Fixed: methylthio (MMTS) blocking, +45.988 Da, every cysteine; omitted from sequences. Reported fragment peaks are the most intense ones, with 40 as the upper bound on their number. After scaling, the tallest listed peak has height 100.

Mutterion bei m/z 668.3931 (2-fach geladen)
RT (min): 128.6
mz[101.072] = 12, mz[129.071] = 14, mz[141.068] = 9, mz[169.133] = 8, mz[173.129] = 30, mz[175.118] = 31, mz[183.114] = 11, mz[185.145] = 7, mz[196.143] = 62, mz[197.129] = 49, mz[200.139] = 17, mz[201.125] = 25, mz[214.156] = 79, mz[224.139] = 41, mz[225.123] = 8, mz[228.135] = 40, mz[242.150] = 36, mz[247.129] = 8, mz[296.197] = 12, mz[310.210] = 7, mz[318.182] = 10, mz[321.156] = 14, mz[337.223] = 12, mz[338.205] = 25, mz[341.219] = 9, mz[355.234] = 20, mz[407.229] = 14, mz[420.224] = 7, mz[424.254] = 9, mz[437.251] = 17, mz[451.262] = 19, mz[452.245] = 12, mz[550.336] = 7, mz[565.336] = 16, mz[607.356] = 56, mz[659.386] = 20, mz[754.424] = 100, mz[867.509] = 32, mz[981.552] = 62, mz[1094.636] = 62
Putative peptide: QLLNIFGIVYR
ID confidence: 99%
Modifications: none; Molecular formula: C64H102N16O15; Bond coverage: 8 of 10; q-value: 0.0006; Measured neutral mass: 1334.772 Da; Order not fixed by the main ion series: Q1-L2, V9-Y10
Explained peaks: 754.424 y6, 214.156 a2, 1094.636 y9, 981.552 y8, 607.356 y5, 224.139 b2-H2O, 228.135 int LN, 242.150 b2, 867.509 y7, 175.118 y1, 338.205 b3-NH3, 355.234 b3, 659.386 precursor-H2O^2+, 451.262 b4-H2O, 200.139 int LN-CO, 437.251 y3, 565.336 b5-NH3, 321.156 y2-NH3, 452.245 b4-NH3, 101.072 a1, 337.223 b3-H2O, 318.182 int IFG, 341.219 int LLN, 225.123 b2-NH3, 420.224 y3-NH3, 550.336 y4

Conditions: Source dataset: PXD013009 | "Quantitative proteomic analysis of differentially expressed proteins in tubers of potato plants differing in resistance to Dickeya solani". Sample from Solanum tuberosum. Sample details: material: tuber tissue. Peptides were generated by digestion with trypsin. The mass spectrometer used for acquisition was Q Exactive.